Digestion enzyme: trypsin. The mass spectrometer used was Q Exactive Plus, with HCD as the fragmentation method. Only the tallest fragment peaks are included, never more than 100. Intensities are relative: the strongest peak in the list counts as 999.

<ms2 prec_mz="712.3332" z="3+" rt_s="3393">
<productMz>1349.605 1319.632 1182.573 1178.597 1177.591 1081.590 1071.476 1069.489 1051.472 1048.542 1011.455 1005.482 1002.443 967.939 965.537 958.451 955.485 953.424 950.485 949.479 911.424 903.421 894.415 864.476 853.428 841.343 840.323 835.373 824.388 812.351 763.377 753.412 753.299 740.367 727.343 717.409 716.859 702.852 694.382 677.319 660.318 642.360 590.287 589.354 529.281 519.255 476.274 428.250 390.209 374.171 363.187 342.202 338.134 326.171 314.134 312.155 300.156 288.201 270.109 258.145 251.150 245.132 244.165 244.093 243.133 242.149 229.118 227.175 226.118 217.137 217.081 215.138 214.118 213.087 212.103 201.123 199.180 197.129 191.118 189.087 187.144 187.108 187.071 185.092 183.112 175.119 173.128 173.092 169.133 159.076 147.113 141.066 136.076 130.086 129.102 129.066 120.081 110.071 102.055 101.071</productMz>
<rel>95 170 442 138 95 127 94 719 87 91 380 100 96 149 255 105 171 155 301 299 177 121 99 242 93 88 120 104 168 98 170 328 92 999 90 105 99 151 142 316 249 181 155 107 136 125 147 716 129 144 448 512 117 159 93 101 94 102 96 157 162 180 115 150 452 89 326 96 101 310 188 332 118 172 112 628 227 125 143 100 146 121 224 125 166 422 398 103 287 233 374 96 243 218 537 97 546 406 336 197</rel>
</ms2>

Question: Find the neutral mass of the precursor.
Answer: 2133.978 Da, from (m/z − 1.00728) × 3.

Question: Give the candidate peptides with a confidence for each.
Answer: ISEEEDLHLGTSFSAETNR
ID confidence: 99%

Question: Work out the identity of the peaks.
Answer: immonium E 102.055, immonium H 110.071, immonium F 120.081, a2 173.128, y1 175.119, b2-18 183.112, b2 201.123, b3-18 312.155, y3 390.209, y4 519.255, y5 590.287, y12^2 660.318, y6 677.319, y13^2 716.859, y7 824.388, y16-18^2 894.415, y16^2 903.421, y8 911.424, b8 953.424, y17^2 967.939, y18-18^2 1002.443, y18^2 1011.455, y10-18 1051.472, y10 1069.489, y11 1182.573, y12 1319.632

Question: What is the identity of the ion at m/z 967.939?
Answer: The ion observed at m/z 967.939 is y17^2. It represents the last 17 residues (EEEDLHLGTSFSAETNR), charge 2+.

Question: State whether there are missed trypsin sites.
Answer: No site was missed.

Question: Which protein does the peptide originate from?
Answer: Splicing factor C9orf78 (C9orf78, Q9NZ63), residues 90 to 108.

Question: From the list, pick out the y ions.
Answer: y1, y3, y4, y5, y6, y7, y8, y10, y11, y12, y13, y16, y17 and y18.